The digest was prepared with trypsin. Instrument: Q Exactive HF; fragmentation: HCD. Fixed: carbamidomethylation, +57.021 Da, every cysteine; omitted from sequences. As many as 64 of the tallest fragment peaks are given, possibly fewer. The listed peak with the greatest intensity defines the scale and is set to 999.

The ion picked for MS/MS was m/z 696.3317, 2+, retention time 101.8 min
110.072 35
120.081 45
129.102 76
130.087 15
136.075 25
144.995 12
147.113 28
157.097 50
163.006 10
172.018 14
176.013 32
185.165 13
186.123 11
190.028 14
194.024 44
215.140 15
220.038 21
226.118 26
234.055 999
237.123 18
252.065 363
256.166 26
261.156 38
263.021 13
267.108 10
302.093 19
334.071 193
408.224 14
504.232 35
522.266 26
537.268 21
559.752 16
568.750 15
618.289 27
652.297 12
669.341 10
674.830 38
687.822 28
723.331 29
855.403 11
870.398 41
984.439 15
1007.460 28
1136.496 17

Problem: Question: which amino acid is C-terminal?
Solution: Lysine, symbol K.

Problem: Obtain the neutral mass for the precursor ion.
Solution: The expression (m/z − 1.00728) × 2 evaluates to 1390.649 Da.

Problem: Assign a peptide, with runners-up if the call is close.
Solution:
- (carb)-LVEHFADEFNK [0.85]

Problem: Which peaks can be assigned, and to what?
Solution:
ion	m/z
imm H	110.07
imm F	120.08
a1+	129.10
y1-NH3+	130.09
y1+	147.11
b1+	157.10
b2+	256.17
y2+	261.16
y3+	408.22
y8++	504.23
b4+	522.27
y4+	537.27
y9-H2O++	559.75
y9++	568.75
y10++	618.29
y5+	652.30
b5+	669.34
parent-NH3++	687.82
y6+	723.33
b7+	855.40
y7+	870.40
b8+	984.44
y8+	1007.46
y9+	1136.50

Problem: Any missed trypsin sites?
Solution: Zero.